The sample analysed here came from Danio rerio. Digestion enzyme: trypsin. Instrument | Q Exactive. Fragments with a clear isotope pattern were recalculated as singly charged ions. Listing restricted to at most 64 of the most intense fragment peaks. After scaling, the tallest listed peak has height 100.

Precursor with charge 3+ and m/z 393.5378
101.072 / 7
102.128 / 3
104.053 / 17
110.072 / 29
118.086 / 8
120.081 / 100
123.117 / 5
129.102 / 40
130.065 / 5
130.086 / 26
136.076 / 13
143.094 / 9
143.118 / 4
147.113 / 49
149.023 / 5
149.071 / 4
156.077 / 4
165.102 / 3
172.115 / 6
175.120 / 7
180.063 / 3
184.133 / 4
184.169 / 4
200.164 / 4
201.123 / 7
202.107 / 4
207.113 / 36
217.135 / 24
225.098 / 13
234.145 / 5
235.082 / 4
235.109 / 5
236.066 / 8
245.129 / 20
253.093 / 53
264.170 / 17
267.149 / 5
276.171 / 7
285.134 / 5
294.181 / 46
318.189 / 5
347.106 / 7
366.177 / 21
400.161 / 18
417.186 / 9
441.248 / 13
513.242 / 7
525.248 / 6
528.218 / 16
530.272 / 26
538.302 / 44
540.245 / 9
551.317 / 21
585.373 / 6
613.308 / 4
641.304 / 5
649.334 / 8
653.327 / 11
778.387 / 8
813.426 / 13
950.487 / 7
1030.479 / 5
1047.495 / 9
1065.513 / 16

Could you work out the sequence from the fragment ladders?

Precursor: m/z 393.5378; charge: 3+; neutral mass: 1177.592 Da.

Series: y; read from: C-terminus; start: water plus a proton (19.018):
y1 147.113: +128.095 = K
y2 294.181: +147.068 = F
y3 441.248: +147.067 = F
y4 538.302: +97.054 = P
y6 813.426: +275.124 = a gap that may be F + Q, or K + M(+15.99) (this step gives no order)
y7 950.487: +137.061 = H
y8 1065.513: +115.026 = D
From the last y ion to the whole peptide (MH+): 113.09 = L/I

Series: b; read from: N-terminus; start: a proton (1.007):
b(n) 366.177: +365.170 = a gap, left open
b(n) 513.242: +147.065 = F
b(n) 641.304: +128.062 = Q

The peptide in the match is IDHFQPFFK, at 1177.592 Da by calculation. Note that the steps do not separate L from I.

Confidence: confident
Peaks accounted for: 101.072 -> Imm-Q, 110.072 -> Imm-H, 120.081 -> Imm-F, 129.102 -> y1-H2O, 130.086 -> y1-NH3, 147.113 -> y1, 201.123 -> a2, 217.135 -> int. PF-CO, 225.098 -> int. DH-CO, 245.129 -> int. PF, 253.093 -> int. DH, 276.171 -> y2-H2O, 285.134 -> int. HF, 294.181 -> y2, 366.177 -> b3, 400.161 -> int. DHF, 441.248 -> y3, 513.242 -> b4, 528.218 -> int. DHFQ, 538.302 -> y4, 613.308 -> a5, 641.304 -> b5, 649.334 -> y5-NH3, 813.426 -> y6, 950.487 -> y7, 1047.495 -> y8-H2O, 1065.513 -> y8